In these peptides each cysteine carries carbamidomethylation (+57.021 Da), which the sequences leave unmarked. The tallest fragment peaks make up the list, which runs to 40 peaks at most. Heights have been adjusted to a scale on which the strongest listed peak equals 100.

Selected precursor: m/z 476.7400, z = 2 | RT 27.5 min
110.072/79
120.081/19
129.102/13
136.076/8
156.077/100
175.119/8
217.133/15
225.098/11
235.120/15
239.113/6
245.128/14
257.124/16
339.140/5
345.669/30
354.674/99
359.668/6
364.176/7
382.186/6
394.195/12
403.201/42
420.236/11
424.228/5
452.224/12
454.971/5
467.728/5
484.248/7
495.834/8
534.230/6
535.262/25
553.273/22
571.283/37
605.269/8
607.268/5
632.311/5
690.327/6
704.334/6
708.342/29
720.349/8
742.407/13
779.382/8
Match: FPHSNLTH 0.90
Elemental formula: C43H61N13O12
Mass error: +9.6 ppm
Protein: Tektin-3 (TEKT3, Q9BXF9)
Protein positions: 37-44
Measured neutral mass: 951.465 Da
Stretches of unproven order: N5-L6
Assignments:
110.072 H immonium
120.081 F immonium
156.077 y1
217.133 a2
225.098 HS internal
235.120 PH internal
239.113 y2-18
245.128 b2
257.124 y2
339.140 HSN internal
345.669 y6-18(2+)
354.674 y6(2+)
364.176 b3-18
382.186 b3
394.195 y7-18(2+)
403.201 y7(2+)
452.224 HSNL internal
467.728 precursor-18(2+)
484.248 y4
553.273 y5-18
571.283 y5
690.327 y6-18
708.342 y6
779.382 b7-18

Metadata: Source organism: Homo sapiens. Peptide fragmentation: HCD.